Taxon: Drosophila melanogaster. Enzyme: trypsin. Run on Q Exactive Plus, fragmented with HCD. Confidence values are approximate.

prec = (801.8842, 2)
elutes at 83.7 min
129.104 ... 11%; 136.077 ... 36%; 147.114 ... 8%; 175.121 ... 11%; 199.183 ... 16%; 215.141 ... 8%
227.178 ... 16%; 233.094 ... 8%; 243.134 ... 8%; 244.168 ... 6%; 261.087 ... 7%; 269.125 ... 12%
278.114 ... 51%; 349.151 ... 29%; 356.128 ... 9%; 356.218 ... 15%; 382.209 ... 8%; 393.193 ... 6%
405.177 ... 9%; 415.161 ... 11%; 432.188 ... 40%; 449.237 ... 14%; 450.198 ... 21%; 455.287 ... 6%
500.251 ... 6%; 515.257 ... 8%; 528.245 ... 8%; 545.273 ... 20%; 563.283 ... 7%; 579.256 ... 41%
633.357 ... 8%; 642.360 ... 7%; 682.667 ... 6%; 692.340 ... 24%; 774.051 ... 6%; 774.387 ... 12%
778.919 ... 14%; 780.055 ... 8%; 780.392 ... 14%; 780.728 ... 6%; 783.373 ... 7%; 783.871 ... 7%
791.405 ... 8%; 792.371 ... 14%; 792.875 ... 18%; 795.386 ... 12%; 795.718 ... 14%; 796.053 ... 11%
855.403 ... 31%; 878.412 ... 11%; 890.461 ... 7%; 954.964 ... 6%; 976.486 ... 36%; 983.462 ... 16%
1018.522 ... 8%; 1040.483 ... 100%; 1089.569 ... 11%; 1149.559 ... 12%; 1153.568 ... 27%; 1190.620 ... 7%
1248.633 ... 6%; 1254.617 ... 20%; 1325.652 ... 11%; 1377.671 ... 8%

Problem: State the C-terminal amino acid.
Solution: R, that is, arginine.

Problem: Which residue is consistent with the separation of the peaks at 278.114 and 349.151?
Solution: The gap amounts to 71.037; the matching residue is alanine (A) at residue mass 71.037.

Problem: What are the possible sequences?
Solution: YNATIGQYIGEM[Oxidation]AR - 0.99

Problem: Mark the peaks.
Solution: 1040.483 is y9+; 278.114 is b2+; 579.256 is y5+; 432.188 is b4-H2O+; 136.077 is Y immonium; 976.486 is y9-CH4SO+; 855.403 is y7+; 349.151 is b3+; 1153.568 is y10+; 692.340 is y6+; 450.198 is b4+; 1254.617 is y11+; 545.273 is b5-H2O+; 792.875 is p-H2O++; 983.462 is y8+; 175.121 is y1+; 1089.569 is y10-CH4SO+; 1325.652 is y12+; 791.405 is y7-CH4SO+; 215.141 is int(TI); 515.257 is y5-CH4SO+; 563.283 is b5+; 1190.620 is y11-CH4SO+; 261.087 is b2-NH3+; 393.193 is y3+
Looks chimeric with: ILEVMQQEAISTNK, 2+, precursor 802.43. Ions: 147.114 is y1+; 227.178 is b2+; 356.218 is b3+; 449.237 is y4+; 455.287 is b4+; 633.357 is y6+; 890.461 is y8+; 1018.522 is y9+; 1149.559 is y10+; 1248.633 is y11+; 1377.671 is y12+